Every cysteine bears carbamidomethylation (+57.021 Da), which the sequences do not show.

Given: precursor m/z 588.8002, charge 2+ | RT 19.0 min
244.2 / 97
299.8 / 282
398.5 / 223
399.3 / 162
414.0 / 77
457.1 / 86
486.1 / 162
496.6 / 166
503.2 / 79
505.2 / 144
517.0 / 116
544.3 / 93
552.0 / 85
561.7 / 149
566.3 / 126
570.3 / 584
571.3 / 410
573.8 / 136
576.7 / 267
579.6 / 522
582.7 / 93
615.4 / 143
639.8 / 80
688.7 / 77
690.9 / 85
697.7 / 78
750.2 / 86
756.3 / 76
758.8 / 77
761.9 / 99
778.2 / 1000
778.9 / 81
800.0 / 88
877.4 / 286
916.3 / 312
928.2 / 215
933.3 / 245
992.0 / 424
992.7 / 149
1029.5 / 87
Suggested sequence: ALDVYENQPK
Probability: 99%
Modifications: none | Calculated mass: 1175.5823 Da | Precursor error: +3.1 ppm | Cleavages seen: 6 of 9 | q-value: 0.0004 | From protein: Glycogen synthase (glgA, A0A2T5IN53) | Residues: 437-446 | Precursor neutral mass: 1175.586 Da | Residues whose order the peaks leave open: A1-L2, N7-Q8, P9-K10
Fragment assignments:
244.2 / 97 [y2]
299.8 / 282 [unassigned]
398.5 / 223 [unassigned]
399.3 / 162 [b4]
414.0 / 77 [unassigned]
457.1 / 86 [unassigned]
486.1 / 162 [y4]
496.6 / 166 [y8++]
503.2 / 79 [unassigned]
505.2 / 144 [unassigned]
517.0 / 116 [unassigned]
544.3 / 93 [b5-H2O or y9-H2O++]
552.0 / 85 [unassigned]
561.7 / 149 [unassigned]
566.3 / 126 [unassigned]
570.3 / 584 [unassigned]
571.3 / 410 [unassigned]
573.8 / 136 [unassigned]
576.7 / 267 [unassigned]
579.6 / 522 [parent-H2O++]
582.7 / 93 [unassigned]
615.4 / 143 [y5]
639.8 / 80 [unassigned]
688.7 / 77 [unassigned]
690.9 / 85 [unassigned]
697.7 / 78 [unassigned]
750.2 / 86 [unassigned]
756.3 / 76 [unassigned]
758.8 / 77 [unassigned]
761.9 / 99 [unassigned]
778.2 / 1000 [y6]
778.9 / 81 [unassigned]
800.0 / 88 [unassigned]
877.4 / 286 [y7]
916.3 / 312 [b8-NH3]
928.2 / 215 [unassigned]
933.3 / 245 [b8]
992.0 / 424 [y8]
992.7 / 149 [unassigned]
1029.5 / 87 [unassigned]

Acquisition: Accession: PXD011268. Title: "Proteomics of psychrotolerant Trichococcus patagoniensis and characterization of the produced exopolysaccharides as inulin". Organism of origin: Trichococcus patagoniensis. Recorded for this sample: strain: DSM 18806T; material: cells; treatment: growth at 30 °C; extract: French press lysate, in-gel tryptic digest; fraction: gel slice b. Proteins were cut into peptides with trypsin. Instrument = LTQ Orbitrap; fragmentation = CID. Fragments were measured at unit resolution, so match them within 0.5 m/z.